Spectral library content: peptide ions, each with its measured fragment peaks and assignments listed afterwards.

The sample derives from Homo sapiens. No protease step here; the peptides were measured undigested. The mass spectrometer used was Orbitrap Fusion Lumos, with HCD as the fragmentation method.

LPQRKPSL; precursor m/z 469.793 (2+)
110.071(2%)
115.086(2%)
129.102(10%)
132.102(2%) <y1>
136.076(3%)
152.056(2%)
173.128(2%)
178.215(2%)
183.149(4%) <a2>
185.092(2%) <int. PS>
187.107(2%)
211.144(2%) <b2>
226.119(2%) <int. PQ>
304.187(3%)
316.186(6%) <y3>
324.701(2%)
338.698(2%)
347.703(8%)
356.708(10%)
360.730(2%) <b6++>
364.724(2%) <y6++>
390.746(4%)
395.732(2%) <b7-NH3++>
396.197(2%)
404.245(9%) <b7++>
404.740(6%) <y7-NH3++>
405.188(3%)
413.251(100%) <y7++>
447.288(2%)
460.787(5%) <precursor-H2O++>
461.778(3%)
510.315(3%) <int. PQRK>
600.385(3%) <y5>
603.246(2%)
623.398(9%) <b5>
712.413(2%)
728.442(14%) <y6>
737.441(2%)
808.475(2%) <y7-NH3>
825.494(18%) <y7>
Estimated confidence: confident, 99%

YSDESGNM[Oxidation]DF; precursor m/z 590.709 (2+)
110.071(29%)
120.081(37%) <immonium F>
129.102(10%)
132.102(4%)
136.076(58%) <immonium Y>
166.086(28%) <y1>
178.216(4%)
182.081(6%)
215.139(8%)
216.098(6%)
223.108(22%) <a2>
226.155(5%)
235.108(4%)
235.119(57%)
251.102(13%) <b2>
263.069(7%)
281.113(16%) <y2>
332.109(8%) <int. SDE>
348.119(9%) <b3-H2O>
366.129(9%) <b3>
419.142(4%) <int. SDES>
428.149(8%) <y3>
472.325(11%)
495.173(5%) <b4>
504.139(7%)
521.166(10%)
522.272(31%)
525.256(7%)
534.259(4%)
563.293(5%)
573.282(6%)
581.796(100%)
601.367(4%)
626.396(7%)
730.408(6%)
753.272(8%) <b7>
859.450(13%)
928.473(21%)
946.483(46%)
1043.535(55%)
Estimated confidence: confident, 99%

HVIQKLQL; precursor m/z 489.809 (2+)
110.071(62%) <immonium H>
120.081(18%)
129.102(26%)
132.102(25%) <y1>
136.076(30%)
191.118(11%)
195.113(17%)
209.092(8%)
209.140(100%) <a2>
237.135(86%) <b2>
242.150(58%) <y2-H2O>
243.134(29%) <y2-NH3>
260.161(15%) <y2>
332.208(15%) <b3-H2O>
350.219(19%) <b3>
351.226(20%) <b6-H2O++>
359.207(21%)
360.232(11%) <b6++>
370.245(19%) <int. IQK>
408.229(11%)
424.261(12%) <b7++>
433.267(28%)
465.319(10%)
478.278(35%) <b4>
481.301(9%) <precursor-NH3++>
483.329(27%) <y4-H2O>
495.304(16%)
501.340(24%) <y4>
582.398(13%)
606.373(17%) <b5>
611.388(22%)
629.398(17%) <y5>
701.447(19%) <b6-H2O>
710.457(9%)
717.405(26%)
719.458(15%) <b6>
730.342(18%)
742.483(57%) <y6>
829.411(8%)
841.551(19%) <y7>
Estimated confidence: confident, 99%

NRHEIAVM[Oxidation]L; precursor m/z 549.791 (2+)
110.071(8%) <immonium H>
120.081(9%)
127.086(5%)
129.102(14%)
136.076(7%)
166.086(10%)
187.108(9%)
215.139(28%) <y2-CH4SO>
233.132(9%)
237.134(6%)
247.111(10%) <int. VM[Oxidation]>
261.128(7%) <y2-H2O>
269.129(5%) <b4++>
271.151(6%) <b2>
279.137(58%) <y2>
311.675(10%)
318.149(7%) <int. AVM[Oxidation]>
325.672(26%) <b5++>
361.190(84%) <b6++>
378.205(9%) <y3>
396.727(24%)
408.210(5%) <b3>
410.725(56%) <b7++>
452.243(9%)
461.248(12%)
484.242(51%) <b8++>
500.289(6%)
517.791(48%) <precursor-CH4SO++>
537.253(30%) <b4>
650.337(35%) <b5>
657.321(4%)
693.380(9%) <a6>
704.348(4%) <b6-NH3>
721.374(70%) <b6>
740.372(5%)
792.447(39%) <a7>
820.443(100%) <b7>
830.454(4%)
862.514(9%)
967.475(8%) <b8>
Estimated confidence: confident, 99%

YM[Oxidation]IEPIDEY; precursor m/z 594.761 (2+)
120.081(29%)
123.044(7%)
129.102(25%)
136.076(76%) <immonium Y>
165.055(53%)
178.219(14%)
182.081(100%) <y1>
183.149(8%) <int. PI-CO>
184.073(7%)
193.049(11%)
211.144(15%) <int. PI>
217.082(26%) <int. DE-CO>
230.081(32%)
245.076(50%) <int. DE>
247.108(19%) <b2-CH4SO>
293.095(9%) <b2-H2O>
293.113(53%) <y2-H2O>
311.106(74%) <b2>
326.171(24%) <int. PID>
326.208(14%)
340.186(11%) <int. IEP>
355.069(31%)
357.067(9%)
367.673(15%)
390.168(13%) <int. M[Oxidation]IE>
400.223(8%)
424.190(45%) <b3>
437.204(13%)
440.151(12%)
455.214(21%) <int. EPID>
489.236(7%) <b4-CH4SO>
525.239(14%) <a4>
553.233(47%) <b4>
618.276(10%) <y5-H2O>
636.285(7%) <y5>
650.286(27%) <b5>
699.541(8%)
763.368(9%) <b6>
878.394(13%) <b7>
905.484(11%)
Estimated confidence: confident, 99%